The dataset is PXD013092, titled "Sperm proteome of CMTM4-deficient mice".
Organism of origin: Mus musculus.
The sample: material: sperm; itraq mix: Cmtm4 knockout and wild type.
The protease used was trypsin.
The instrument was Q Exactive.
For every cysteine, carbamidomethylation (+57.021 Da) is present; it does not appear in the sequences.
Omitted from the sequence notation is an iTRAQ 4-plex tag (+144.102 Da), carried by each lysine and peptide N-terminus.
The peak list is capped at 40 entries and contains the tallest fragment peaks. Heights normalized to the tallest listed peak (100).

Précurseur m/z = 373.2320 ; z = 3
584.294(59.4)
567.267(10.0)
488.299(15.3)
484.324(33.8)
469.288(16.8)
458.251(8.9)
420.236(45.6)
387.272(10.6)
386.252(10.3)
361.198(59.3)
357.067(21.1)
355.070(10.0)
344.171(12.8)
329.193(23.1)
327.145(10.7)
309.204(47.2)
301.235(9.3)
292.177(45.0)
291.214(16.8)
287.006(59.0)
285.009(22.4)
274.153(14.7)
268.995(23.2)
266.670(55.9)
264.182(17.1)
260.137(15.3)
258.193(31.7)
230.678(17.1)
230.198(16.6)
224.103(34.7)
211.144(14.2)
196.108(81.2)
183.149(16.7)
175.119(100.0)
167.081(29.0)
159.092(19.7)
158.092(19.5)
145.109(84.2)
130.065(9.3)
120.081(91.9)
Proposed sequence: LQTFPLVR
Probability: 0.98
Modified residues: only the fixed ones
Formula: C50[13C]3H88N13[15N]O12
Precursor error: -3.2 ppm
Explained intensity: 34%
Backbone bonds with an ion: 5 of 7
From protein: Dynein axonemal light chain 4 (Dnal4, Q9DCM4)
Organism: Mus musculus
Precursor neutral mass: 1116.674 Da
Residues the ladder does not order: T3-F4, L6-V7
Fragment ions: 175.119 (y1+), 120.081 (imm F), 145.109 (intact tag), 484.324 (y4+), 258.193 (b1+), 158.092 (y1-NH3+), 469.288 (b3-H2O+), 230.198 (a1+), 387.272 (y3+), 386.252 (b2+)